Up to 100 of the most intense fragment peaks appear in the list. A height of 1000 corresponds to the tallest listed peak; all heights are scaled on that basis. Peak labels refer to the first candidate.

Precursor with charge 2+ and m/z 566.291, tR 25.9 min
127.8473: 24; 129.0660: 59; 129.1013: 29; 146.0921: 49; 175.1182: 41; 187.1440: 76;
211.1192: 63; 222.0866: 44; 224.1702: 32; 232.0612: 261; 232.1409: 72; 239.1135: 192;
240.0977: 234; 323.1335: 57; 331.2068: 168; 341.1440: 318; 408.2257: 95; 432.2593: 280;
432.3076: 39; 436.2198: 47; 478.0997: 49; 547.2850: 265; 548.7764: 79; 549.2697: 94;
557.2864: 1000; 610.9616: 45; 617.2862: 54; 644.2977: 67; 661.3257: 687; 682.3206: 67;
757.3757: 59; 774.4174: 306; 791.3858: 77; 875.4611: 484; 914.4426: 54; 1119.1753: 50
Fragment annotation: 175.1182 = y1, 232.1409 = y2, 331.2068 = y3, 432.2593 = y4, 547.2850 = y5, 661.3257 = y6, 774.4174 = y7, 875.4611 = y8, 644.2977 = y6-NH3, 757.3757 = y7-NH3, 239.1135 = b2-H2O, 240.0977 = b2-NH3, 341.1440 = b3-NH3, 682.3206 = b6-H2O, 557.2864 = precursor-H2O(2+)
Assignment: QQTLNDTVGR (confidence 99%)
Modified residues: none; Intensity explained: 75%; Bond coverage: 8 of 9; Protein: Hypoxia-inducible factor 1-alpha inhibitor (HIF1AN, Q9NWT6); Species: Homo sapiens; Observed mass: 1130.567 Da; Residues the ladder does not order: none

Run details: Sample from Homo sapiens. Ion dissociation was performed by HCD.